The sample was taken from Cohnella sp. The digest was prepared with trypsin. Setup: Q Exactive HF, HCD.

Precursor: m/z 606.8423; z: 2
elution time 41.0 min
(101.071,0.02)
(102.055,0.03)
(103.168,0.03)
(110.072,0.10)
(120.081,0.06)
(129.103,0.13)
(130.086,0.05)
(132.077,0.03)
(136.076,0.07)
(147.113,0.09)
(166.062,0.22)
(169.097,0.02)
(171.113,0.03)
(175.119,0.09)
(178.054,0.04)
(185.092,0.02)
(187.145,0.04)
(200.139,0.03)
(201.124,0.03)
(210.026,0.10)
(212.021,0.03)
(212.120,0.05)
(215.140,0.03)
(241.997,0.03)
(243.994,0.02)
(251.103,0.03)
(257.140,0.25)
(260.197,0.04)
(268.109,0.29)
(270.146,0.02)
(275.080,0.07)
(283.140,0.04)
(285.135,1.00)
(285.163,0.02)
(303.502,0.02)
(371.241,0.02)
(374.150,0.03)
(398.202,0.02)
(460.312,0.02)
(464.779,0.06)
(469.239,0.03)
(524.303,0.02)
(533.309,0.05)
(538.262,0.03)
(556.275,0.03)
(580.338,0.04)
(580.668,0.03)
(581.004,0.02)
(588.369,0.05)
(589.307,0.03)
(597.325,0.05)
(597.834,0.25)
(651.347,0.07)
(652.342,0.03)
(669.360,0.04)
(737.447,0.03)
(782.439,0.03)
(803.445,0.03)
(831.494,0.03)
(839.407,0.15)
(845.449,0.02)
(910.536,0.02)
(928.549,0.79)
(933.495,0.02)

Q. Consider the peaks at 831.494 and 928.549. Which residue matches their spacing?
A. Subtraction gives 97.055, which matches the residue mass of proline (P) (97.053).

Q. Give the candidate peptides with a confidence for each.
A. FHPSVNASIIK
Confidence: very high

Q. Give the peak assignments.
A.
110.07: H immonium
120.08: F immonium
129.10: y1-H2O
130.09: y1-NH3
147.11: y1
185.09: int PS
201.12: int SI
257.14: a2
260.20: y2
285.14: b2
398.20: int PSVN
460.31: y4
464.78: y9 2+
469.24: int PSVNA
524.30: y10-H2O 2+
533.31: y10 2+
556.28: int PSVNAS
597.83: parent-H2O 2+
831.49: y8
910.54: y9-H2O
928.55: y9